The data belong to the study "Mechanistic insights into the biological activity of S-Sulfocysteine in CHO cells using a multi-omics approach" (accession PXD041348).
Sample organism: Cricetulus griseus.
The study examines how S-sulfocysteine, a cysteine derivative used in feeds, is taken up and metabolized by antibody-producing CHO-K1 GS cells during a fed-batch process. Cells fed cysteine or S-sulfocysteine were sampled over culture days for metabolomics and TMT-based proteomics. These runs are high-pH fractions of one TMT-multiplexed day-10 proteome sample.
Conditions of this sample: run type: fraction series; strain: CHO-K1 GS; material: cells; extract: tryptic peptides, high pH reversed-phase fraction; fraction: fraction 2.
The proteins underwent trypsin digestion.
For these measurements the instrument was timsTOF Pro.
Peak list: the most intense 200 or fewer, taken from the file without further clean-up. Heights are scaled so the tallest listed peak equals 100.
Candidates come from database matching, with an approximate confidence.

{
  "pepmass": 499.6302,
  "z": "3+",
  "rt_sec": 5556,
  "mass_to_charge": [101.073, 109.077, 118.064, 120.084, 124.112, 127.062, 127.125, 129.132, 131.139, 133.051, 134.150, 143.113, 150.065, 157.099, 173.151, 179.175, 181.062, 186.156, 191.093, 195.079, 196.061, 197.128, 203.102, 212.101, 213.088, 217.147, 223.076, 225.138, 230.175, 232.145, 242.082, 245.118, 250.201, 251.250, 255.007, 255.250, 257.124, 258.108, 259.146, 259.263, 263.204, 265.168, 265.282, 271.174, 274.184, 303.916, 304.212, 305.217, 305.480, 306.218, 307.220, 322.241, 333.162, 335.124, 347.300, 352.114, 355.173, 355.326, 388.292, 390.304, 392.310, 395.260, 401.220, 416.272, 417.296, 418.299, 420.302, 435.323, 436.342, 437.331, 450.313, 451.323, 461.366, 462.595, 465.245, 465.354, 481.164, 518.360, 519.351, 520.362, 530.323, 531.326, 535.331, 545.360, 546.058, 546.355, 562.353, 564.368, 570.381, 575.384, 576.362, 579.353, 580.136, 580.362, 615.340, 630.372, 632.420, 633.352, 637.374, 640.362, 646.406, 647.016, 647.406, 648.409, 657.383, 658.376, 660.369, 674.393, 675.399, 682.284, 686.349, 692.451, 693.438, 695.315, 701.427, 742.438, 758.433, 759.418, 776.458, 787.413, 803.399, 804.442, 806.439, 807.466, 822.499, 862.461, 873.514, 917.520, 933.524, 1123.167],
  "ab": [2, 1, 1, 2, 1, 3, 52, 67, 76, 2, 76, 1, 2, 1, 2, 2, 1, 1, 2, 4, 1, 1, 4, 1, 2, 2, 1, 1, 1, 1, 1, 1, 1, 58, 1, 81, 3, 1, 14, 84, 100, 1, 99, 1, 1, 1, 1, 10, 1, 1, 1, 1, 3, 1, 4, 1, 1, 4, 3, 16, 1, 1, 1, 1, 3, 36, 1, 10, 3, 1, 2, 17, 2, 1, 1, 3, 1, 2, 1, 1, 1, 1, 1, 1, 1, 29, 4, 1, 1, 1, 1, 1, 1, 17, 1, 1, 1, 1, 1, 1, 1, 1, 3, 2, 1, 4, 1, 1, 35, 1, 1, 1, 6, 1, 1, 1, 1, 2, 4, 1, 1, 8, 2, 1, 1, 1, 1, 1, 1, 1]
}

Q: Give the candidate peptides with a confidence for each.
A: {"[TMTpro]-LQEELEK[TMTpro]": "95%"}

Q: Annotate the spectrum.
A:
- reporter, 127.125
- reporter, 129.132
- reporter, 131.139
- reporter, 134.150
- intact tag, 305.217
- intact tag 13C, 306.218
- a1, 390.304
- b1, 418.299
- y1, 451.323
- a2, 518.360
- b2, 546.355
- y2-18, 562.353
- y2, 580.362
- a3, 647.406
- a3 13C, 648.409
- b3-18, 657.383
- b3-17, 658.376
- b3, 675.399
- y3, 693.438
- b4-17, 787.413
- b4, 804.442
- y4, 822.499
- b5, 917.520
- y5-18, 933.524

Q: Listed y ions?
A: y1, y2, y3 and y4.